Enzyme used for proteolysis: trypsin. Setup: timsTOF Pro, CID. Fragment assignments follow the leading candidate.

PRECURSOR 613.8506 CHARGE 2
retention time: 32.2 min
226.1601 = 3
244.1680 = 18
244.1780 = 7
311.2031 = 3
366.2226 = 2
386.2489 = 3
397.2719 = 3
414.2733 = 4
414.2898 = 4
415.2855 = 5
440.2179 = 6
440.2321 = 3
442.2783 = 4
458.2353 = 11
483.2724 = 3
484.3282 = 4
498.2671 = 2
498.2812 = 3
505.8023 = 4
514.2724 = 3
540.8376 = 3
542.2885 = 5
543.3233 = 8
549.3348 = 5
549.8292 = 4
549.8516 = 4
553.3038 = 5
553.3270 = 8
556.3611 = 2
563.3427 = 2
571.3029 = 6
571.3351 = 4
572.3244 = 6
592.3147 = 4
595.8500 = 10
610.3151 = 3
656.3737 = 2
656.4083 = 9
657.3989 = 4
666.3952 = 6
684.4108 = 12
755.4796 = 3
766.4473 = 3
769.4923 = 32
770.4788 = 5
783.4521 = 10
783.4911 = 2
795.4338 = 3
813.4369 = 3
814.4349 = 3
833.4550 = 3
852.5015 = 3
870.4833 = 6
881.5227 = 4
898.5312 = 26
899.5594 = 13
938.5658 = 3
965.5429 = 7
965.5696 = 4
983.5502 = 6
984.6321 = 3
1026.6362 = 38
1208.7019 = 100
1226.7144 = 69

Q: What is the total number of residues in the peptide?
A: Residues: 11.

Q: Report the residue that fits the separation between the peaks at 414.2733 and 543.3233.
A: The two peaks differ by 129.0500; this matches glutamate (E), residue mass 129.0426.

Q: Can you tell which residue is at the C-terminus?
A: K, that is, lysine.

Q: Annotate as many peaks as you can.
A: 244.1680 y2, 414.2733 y4, 543.3233 y5, 656.4083 y6, 769.4923 y7, 898.5312 y8, 1026.6362 y9, 549.3348 y10(2+), 458.2353 b4, 571.3029 b5, 684.4108 b6, 813.4369 b7, 983.5502 b9, 881.5227 y8-NH3, 440.2179 b4-H2O, 553.3038 b5-H2O, 666.3952 b6-H2O, 795.4338 b7-H2O, 965.5429 b9-H2O, 483.2724 b9-H2O(2+), 1226.7144 precursor

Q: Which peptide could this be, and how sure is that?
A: EAKELIEGLPK (confident)